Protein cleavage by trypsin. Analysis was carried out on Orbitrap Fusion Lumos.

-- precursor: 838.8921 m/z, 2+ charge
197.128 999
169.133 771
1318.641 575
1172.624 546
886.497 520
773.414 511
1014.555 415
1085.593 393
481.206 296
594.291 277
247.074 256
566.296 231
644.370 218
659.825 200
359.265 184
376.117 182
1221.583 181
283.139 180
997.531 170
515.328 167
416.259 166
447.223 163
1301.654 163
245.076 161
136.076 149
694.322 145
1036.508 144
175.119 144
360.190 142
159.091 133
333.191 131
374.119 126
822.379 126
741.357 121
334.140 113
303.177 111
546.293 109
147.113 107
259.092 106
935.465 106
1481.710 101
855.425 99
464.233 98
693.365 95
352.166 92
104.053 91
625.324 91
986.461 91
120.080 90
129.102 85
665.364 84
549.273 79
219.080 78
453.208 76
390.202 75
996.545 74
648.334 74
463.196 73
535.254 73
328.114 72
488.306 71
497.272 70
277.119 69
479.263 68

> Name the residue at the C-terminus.
Arginine, i.e. R.

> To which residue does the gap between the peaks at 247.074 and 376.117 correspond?
The step is 129.043; glutamate (E) has residue mass 129.043 and matches it.

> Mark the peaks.
175.119 y1 +R; 303.177 y2 +Q; 416.259 y3 +L; 515.328 y4 +V; 644.370 y5 +E; 773.414 y6 +E; 886.497 y7 +I; 1014.555 y8 +Q; 1085.593 y9 +A; 1172.624 y10 +S; 247.074 b2 +MD; 376.117 b3 +E; 996.545 y8-18; 997.531 y8-17; 219.080 a2; 374.119 internal-DEE; 104.053 imm(M)

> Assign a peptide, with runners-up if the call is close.
MDEESAQIEEVLQR - confident, 99%

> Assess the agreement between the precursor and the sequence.
Taking 838.8934 as the calculated m/z, the error equals -1.6 ppm.

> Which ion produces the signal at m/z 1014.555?
That's y8 at m/z 1014.555, in other words the last 8 residues (QIEEVLQR), charge 1+.

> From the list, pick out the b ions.
b2 and b3.